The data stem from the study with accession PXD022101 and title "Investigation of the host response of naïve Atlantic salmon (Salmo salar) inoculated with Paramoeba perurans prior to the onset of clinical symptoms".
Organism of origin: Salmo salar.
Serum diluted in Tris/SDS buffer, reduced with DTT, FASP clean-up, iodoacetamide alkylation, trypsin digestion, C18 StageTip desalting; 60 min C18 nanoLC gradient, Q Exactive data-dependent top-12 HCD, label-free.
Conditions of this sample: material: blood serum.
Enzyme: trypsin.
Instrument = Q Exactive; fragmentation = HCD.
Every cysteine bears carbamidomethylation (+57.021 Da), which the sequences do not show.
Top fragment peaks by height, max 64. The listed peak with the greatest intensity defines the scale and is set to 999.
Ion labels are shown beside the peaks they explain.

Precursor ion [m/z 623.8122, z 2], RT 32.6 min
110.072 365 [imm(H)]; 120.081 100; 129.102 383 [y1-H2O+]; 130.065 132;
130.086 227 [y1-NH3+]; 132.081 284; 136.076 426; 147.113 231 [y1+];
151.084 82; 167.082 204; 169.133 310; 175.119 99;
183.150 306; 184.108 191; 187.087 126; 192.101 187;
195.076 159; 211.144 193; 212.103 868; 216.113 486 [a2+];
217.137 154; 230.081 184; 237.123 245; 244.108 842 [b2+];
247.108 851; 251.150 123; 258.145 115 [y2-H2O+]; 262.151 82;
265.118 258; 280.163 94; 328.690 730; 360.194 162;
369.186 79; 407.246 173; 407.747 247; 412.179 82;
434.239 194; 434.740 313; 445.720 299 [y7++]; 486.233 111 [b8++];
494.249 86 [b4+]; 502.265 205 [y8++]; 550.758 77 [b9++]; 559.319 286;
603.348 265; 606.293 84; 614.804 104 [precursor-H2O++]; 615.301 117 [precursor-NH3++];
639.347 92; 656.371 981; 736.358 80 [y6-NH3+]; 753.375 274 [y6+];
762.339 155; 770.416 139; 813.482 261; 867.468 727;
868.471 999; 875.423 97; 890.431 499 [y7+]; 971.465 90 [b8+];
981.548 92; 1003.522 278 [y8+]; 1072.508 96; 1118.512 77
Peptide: GWLHELVNEK with a sodium ion in place of a proton (+21.982 Da); the site is not settled (90%)
Neutral mass: 1245.610 Da